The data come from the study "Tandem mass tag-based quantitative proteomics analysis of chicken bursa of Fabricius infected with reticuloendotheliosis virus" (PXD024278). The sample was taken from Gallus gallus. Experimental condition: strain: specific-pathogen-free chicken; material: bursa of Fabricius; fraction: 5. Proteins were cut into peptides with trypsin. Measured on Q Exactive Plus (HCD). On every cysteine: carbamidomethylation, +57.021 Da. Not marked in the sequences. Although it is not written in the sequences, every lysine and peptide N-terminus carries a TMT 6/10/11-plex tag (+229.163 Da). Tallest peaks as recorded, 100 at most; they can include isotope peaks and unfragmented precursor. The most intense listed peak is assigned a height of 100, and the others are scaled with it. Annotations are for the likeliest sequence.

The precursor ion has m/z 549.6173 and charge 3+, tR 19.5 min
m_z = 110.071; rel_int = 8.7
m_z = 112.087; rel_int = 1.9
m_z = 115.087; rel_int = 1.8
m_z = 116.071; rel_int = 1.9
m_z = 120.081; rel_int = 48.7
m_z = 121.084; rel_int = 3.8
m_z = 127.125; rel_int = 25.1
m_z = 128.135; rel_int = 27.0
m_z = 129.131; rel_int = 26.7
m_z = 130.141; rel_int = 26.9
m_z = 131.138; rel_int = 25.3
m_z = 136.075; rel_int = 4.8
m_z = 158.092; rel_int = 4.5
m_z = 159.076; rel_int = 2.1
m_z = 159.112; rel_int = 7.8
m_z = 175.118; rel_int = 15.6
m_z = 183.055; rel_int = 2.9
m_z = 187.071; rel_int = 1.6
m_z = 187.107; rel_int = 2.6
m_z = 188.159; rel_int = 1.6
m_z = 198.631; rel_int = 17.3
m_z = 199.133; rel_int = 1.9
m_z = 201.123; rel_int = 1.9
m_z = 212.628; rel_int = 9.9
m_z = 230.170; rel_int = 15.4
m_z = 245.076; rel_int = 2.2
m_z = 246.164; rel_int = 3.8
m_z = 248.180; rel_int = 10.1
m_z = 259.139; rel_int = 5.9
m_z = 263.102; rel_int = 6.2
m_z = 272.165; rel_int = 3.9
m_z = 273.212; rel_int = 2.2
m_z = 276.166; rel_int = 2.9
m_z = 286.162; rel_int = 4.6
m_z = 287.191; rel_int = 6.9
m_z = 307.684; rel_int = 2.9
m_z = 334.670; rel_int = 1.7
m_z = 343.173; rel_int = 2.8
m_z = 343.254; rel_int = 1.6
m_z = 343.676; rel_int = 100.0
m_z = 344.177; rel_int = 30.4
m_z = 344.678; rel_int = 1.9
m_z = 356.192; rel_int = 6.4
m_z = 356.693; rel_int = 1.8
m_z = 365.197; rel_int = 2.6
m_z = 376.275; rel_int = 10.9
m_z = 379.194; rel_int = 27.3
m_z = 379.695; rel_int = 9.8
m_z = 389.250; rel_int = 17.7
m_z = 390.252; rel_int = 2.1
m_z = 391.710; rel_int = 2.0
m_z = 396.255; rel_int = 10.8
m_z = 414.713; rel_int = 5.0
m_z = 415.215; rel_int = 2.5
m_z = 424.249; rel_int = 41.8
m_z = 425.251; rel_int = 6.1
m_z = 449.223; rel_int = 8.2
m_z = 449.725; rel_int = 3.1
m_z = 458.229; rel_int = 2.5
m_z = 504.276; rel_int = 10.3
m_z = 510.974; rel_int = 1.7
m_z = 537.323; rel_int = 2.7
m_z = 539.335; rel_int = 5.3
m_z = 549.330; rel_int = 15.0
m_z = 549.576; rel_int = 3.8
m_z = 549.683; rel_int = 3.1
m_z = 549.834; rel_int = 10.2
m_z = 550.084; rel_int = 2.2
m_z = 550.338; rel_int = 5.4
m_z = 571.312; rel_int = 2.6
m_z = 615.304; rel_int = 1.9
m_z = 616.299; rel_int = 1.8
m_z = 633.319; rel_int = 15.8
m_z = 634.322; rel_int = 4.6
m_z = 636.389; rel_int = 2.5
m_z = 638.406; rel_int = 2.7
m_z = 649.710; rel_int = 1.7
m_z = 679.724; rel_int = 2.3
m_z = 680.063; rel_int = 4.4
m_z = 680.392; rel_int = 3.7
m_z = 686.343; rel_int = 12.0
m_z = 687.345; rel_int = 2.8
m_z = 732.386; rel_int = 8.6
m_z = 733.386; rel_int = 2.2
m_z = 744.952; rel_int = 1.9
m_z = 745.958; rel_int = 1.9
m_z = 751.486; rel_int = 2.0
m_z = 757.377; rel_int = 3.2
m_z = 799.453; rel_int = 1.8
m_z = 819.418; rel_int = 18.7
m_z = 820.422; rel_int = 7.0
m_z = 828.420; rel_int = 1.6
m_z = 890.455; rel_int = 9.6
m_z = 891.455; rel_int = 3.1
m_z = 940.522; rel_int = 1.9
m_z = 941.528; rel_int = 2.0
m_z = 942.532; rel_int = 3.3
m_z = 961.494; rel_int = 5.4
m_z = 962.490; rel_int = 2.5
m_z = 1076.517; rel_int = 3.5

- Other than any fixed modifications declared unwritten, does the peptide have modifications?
  None.

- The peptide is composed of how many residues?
  Peptide length = 13 residues.

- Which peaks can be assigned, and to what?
  y1 +R (175.118), y2 +T (276.166), y3 +L (389.250), y4 +D (504.276), y5 +E (633.319), y6 +V (732.386), y7 +S (819.418), y8 +A (890.455), y9 +A (961.494), y10 +D (1076.517), b1 +G (287.191), b2 +H (424.249), b2 2+ (212.628), b3 +F (571.312), b3 2+ (286.162), b4 +D (686.343), b4 2+ (343.676), b5 +A (757.377), b5 2+ (379.194), b6 +A (828.420), b6 2+ (414.713), b7 2+ +S (458.229), y1-NH3 (158.092), y2-NH3 (259.139), y5-H2O (615.304), b4-H2O 2+ (334.670), b7-H2O 2+ (449.223), a2 (396.255), int(AS) (159.076), int(SV-CO) (159.112), int(DA) (187.071), int(SV) (187.107), int(ED) (245.076), int(FD) (263.102), imm H (110.071), imm R-NH3 (112.087), imm F (120.081), cleaved tag (230.170), reporter ion (127.125), reporter ion (128.135), reporter ion (129.131), reporter ion (130.141), reporter ion (131.138), imm F 13C (121.084), b4 2+ 13C (344.177), b4 2+ 13C2 (344.678), b5 2+ 13C (379.695), y3 13C (390.252), b6 2+ 13C (415.215), b2 13C (425.251), b7-H2O 2+ 13C (449.725), y5 13C (634.322), b4 13C (687.345), y6 13C (733.386), y7 13C (820.422), y8 13C (891.455), y9 13C (962.490)

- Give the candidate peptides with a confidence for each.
  GHFDAASVEDLTR [confident, 99%]